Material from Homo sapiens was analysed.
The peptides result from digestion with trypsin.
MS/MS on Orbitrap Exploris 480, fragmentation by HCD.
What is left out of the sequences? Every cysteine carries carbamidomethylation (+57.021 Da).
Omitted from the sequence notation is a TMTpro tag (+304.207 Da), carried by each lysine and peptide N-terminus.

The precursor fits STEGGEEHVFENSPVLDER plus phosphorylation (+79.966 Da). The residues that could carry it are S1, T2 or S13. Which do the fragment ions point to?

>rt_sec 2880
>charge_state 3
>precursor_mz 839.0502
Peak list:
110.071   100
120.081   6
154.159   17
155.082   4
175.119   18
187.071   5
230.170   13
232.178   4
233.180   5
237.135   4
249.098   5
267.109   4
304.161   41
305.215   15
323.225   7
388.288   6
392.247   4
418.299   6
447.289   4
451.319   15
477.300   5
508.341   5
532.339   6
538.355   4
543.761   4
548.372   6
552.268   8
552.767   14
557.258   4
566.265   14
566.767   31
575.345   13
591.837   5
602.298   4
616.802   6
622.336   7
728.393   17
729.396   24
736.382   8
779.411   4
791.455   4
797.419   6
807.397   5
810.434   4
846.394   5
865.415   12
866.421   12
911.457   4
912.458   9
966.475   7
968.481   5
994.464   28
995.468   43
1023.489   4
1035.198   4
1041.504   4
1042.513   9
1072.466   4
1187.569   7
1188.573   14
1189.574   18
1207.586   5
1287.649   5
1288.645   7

Site = S13; peptide = STEGGEEHVFENS(+79.97)PVLDER. b8^2 at 566.265, b6 at 865.415 and b7 at 994.464 will fit S13 but will not fit T2. Supporting ion data: b8^2 at 566.265, b6 at 865.415 and b7 at 994.464. Fit: S13, not S1.

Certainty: confident, 99%
Explained peaks:
- imm. H, 110.071
- imm. F, 120.081
- y1, 175.119
- y2, 304.161
- cleaved tag, 305.215
- b1, 392.247
- b8-H2O^2, 557.258
- b8^2, 566.265
- b3, 622.336
- y6, 728.393
- b5, 736.382
- y7-H3PO4, 797.419
- b6, 865.415
- b6 13C, 866.421
- y8-H3PO4, 911.457
- a7, 966.475
- b7, 994.464
- y10-H3PO4, 1187.569